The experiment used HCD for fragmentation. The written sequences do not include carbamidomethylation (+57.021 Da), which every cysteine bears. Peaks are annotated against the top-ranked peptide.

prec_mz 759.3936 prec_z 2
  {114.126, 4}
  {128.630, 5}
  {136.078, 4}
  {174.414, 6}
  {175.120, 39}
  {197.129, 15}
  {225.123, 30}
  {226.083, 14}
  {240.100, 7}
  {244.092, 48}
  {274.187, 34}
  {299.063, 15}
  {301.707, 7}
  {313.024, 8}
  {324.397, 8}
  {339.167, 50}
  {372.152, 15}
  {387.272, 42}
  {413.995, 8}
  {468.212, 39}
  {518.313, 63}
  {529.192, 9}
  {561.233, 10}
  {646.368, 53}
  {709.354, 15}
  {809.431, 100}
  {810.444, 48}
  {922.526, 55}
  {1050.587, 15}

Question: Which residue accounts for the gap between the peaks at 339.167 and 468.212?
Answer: The two peaks differ by 129.045; this matches glutamate (E), residue mass 129.043.

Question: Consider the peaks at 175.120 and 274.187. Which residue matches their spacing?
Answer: Difference 99.067, in line with valine (V) (residue mass 99.068).

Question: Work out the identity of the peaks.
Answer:
175.120	y1 +R
274.187	y2 +V
387.272	y3 +I
518.313	y4 +M
646.368	y5 +Q
809.431	y6 +Y
922.526	y7 +L
1050.587	y8 +Q
225.123	b2 +[-17.0265]-QL
339.167	b3 +N
468.212	b4 +E
709.354	b6 +QL
197.129	a2
226.083	int(NE-H2O)
244.092	int(NE)
372.152	int(NEQ)
136.078	Imm-Y

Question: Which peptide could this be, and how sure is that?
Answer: [-17.0265]-QLNEQLYQMIVR
Est. probability: 0.99
Alternatives: none close